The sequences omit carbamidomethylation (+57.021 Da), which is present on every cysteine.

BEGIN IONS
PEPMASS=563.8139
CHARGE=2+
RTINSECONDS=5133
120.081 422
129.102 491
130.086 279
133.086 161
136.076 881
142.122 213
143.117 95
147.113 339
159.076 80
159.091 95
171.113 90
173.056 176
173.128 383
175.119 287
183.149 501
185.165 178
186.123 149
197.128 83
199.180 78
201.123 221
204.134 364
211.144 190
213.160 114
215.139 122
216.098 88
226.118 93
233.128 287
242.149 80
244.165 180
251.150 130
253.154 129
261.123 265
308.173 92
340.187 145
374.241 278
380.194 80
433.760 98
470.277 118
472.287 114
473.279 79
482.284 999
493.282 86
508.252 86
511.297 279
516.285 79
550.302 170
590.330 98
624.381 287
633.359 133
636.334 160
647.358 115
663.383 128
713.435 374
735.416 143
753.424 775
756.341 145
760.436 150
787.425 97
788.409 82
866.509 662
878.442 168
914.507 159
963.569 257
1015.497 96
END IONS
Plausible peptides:
1. YPIELHGIGK [99%]
Theoretical neutral mass: 1125.6182 Da
Precursor mass error: -4.4 ppm
Intensity explained: 60%
Bonds covered: 8 of 9
Protein: Methyl-CpG-binding domain protein 4 (MBD4, O95243)
Residues: 530-539
Protein's organism: Homo sapiens
Order not shown by the fragments: G7-I8
Peak annotations:
129.10: y1-H2O
130.09: y1-NH3
136.08: Y immonium
143.12: internal-GI-CO
147.11: y1
171.11: internal-GI
183.15: internal-PI-CO
186.12: y2-H2O
204.13: y2
211.14: internal-PI
233.13: a2
251.15: internal-LH
261.12: b2
308.17: internal-LHG
340.19: internal-PIE
374.24: y4
380.19: internal-ELH
433.76: y8²⁺
473.28: y9-H2O²⁺
482.28: y9²⁺
511.30: y5
590.33: internal-PIELH
624.38: y6
735.42: y7-H2O
753.42: y7
866.51: y8
963.57: y9

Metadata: Species: Homo sapiens. Enzymatic digestion was performed using trypsin. Fragmentation used: HCD.